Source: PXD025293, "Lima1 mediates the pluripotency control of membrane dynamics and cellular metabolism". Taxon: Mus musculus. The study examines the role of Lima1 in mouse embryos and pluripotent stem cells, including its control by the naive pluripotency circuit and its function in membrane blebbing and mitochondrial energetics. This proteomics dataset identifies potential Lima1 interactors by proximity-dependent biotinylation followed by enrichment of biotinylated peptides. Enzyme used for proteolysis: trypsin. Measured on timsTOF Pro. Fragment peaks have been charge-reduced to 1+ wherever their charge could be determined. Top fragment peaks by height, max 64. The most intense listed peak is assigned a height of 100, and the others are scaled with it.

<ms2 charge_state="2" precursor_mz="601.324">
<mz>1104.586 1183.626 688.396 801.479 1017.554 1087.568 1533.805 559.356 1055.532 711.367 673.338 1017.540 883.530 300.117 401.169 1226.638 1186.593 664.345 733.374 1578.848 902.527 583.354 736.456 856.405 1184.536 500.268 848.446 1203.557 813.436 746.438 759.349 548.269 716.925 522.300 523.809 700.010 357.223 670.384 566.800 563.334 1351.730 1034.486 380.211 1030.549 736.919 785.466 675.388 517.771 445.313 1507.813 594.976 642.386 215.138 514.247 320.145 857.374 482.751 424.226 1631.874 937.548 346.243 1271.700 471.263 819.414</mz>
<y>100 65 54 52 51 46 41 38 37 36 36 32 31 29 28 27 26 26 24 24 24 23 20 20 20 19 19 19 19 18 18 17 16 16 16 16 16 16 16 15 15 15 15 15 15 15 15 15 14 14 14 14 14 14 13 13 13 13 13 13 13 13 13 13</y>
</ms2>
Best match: PSDTIENVKAK
Confidence in the match: very strong
PTMs: none; Formula: C51H88N14O19; Intensity explained: 37%; Cleavages seen: 9 of 10; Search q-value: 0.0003; Residues whose order the peaks leave open: K9-A10
Ions assigned: 1104.586 (y10), 688.396 (y6), 801.479 (y7), 1017.554 (y9), 1087.568 (y10-NH3), 559.356 (y5), 1055.532 (b10), 300.117 (b3), 401.169 (b4), 902.527 (y8), 856.405 (b8), 500.268 (y9-H2O²⁺), 670.384 (y6-H2O), 445.313 (y4), 514.247 (b5), 346.243 (y3)